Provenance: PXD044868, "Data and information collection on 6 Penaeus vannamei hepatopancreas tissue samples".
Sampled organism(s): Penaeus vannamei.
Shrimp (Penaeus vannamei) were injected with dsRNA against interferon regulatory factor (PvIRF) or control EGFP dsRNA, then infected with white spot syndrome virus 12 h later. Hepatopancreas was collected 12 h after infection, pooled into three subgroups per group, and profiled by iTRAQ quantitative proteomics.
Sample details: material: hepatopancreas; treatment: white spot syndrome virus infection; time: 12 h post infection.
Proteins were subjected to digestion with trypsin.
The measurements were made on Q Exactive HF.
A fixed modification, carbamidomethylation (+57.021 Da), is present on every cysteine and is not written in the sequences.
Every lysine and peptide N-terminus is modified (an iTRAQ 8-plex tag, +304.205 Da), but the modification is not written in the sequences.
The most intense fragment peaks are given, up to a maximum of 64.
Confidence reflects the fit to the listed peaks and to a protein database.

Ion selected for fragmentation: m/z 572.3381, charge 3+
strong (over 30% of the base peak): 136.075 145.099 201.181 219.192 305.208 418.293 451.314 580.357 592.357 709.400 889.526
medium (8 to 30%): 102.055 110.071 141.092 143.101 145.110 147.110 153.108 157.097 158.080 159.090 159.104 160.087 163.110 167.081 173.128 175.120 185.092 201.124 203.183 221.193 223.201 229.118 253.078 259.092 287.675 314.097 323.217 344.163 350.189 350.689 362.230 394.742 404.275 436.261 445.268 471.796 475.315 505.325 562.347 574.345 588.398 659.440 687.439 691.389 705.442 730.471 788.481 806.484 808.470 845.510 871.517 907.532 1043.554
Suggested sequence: LSSLTTVEEK
Chance of being right: 0.99
Calculated mass: 1713.9974 Da; Share of listed intensity explained: 39%; Bond coverage: 9 of 9; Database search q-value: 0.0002; Organism: Penaeus vannamei; Stretches of unproven order: none
Fragment annotation: 102.055 is imm E, 305.208 is cleaved tag, 418.293 is b1, 451.314 is y1, 505.325 is b2, 562.347 is y2-18, 574.345 is b3-18, 580.357 is y2, 592.357 is b3, 691.389 is y3-18, 705.442 is b4, 709.400 is y3, 788.481 is b5-18, 806.484 is b5, 808.470 is y4, 889.526 is b6-18, 907.532 is b6